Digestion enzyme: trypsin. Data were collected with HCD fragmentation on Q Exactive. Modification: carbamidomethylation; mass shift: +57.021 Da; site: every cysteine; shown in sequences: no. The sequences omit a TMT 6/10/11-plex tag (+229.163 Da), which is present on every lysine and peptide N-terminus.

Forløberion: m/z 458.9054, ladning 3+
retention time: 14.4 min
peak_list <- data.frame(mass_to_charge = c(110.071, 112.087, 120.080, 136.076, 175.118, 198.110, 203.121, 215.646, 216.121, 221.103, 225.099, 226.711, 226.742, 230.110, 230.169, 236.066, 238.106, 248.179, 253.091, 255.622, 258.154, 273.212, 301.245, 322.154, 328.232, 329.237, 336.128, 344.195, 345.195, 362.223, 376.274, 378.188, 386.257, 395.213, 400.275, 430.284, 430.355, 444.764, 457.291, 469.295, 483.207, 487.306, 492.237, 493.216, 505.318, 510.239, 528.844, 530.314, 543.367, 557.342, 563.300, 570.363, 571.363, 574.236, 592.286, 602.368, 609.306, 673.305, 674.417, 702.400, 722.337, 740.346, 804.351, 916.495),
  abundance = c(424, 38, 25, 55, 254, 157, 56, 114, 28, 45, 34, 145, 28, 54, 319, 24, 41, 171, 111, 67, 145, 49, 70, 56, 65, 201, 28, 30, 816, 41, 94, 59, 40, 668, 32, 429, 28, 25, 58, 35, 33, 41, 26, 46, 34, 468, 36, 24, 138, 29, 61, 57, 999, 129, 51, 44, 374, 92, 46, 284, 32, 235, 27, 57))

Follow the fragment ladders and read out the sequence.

For the precursor at m/z 458.9054 in charge state 3+, the neutral mass is 1373.694 Da.

y series, read from the C-terminus, beginning at water plus a proton (19.018):
y1 175.118: +156.100 = R
y2 322.154: +147.036 = M(+15.99)
y4 574.236: +252.082 = perhaps D + H (order unknown)
y5 673.305: +99.069 = V
y6 804.351: +131.046 = M
Spacing between the final y ion and MH+: 570.35 = unidentified residues

The b ions, taken from the N-terminus, build up from a proton (1.007):
b1 345.195: +344.188 = D with the terminal +229.16
b3 571.363: +226.168 = possibly L/I + L/I
b4 702.400: +131.037 = M
b6 916.495: +214.095 = perhaps D + V (order unknown)
From the end of the b ladder to the whole peptide (MH+, less water): 440.20 = unidentified residues

Across the two ladders, b 916.495 to the complement of y 574.236: 115.02 = D
Across the two ladders, b 916.495 to the complement of y 322.154: 137.06 = H

That gives D[226.168]MVDHM[Oxidation]R; these steps do not settle the rest.

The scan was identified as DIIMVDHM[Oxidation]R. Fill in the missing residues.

226.168 = II (calculated 226.168)
Total: 1373.700 Da calculated, 1373.694 Da from the precursor.

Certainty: very high
Fragment ions: 110.071 (Imm-H), 112.087 (Imm-R-NH3), 175.118 (y1+), 198.110 (y3-CH4SO++), 225.099 (internal DH-CO), 230.110 (y3++), 230.169 (cleaved tag), 253.091 (internal DH), 258.154 (y2-CH4SO+), 322.154 (y2+), 344.195 (internal IMV), 345.195 (b1+), 395.213 (y3-CH4SO+), 430.284 (a2+), 483.207 (internal MVDH), 510.239 (y4-CH4SO+), 543.367 (a3+), 571.363 (b3+), 574.236 (y4+), 609.306 (y5-CH4SO+), 673.305 (y5+), 674.417 (a4+), 702.400 (b4+), 740.346 (y6-CH4SO+), 804.351 (y6+), 916.495 (b6+)